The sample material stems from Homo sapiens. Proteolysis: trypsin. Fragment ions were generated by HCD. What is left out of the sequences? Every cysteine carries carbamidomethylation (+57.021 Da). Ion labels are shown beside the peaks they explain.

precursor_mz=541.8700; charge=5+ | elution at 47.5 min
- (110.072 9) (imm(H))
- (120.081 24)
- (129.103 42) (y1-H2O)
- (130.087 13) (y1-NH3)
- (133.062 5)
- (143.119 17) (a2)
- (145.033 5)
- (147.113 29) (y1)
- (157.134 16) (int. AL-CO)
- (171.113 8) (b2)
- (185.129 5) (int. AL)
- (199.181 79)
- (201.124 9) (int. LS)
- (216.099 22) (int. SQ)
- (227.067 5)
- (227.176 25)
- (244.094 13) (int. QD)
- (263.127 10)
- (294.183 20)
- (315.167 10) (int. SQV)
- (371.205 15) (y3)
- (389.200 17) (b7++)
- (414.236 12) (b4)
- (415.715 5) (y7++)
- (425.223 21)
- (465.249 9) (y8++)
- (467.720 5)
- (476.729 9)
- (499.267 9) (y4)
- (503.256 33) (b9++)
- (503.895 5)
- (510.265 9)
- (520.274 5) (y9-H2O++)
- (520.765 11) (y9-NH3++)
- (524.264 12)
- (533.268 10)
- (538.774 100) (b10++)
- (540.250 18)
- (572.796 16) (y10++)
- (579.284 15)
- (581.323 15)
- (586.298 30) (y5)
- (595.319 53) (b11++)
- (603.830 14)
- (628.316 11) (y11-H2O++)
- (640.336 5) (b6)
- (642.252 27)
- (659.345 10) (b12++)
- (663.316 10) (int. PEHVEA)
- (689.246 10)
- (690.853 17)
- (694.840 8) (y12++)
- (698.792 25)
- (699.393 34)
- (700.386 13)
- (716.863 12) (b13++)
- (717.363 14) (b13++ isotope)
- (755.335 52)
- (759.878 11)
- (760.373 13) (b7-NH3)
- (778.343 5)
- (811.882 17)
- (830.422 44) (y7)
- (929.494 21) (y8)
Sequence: GLKDPEHVEALQDQ(deam)SQVMLSQHSK
Confidence: 80%
Alternative assignments: GLKDPEHVEALQDQSQ(deam)VMLSQHSK [10%]; GLKDPEHVEALQDQSQVMLSQHSK with an M+1 precursor [10%]
Protein match: Photoreceptor-specific nuclear receptor (NR2E3, Q9Y5X4)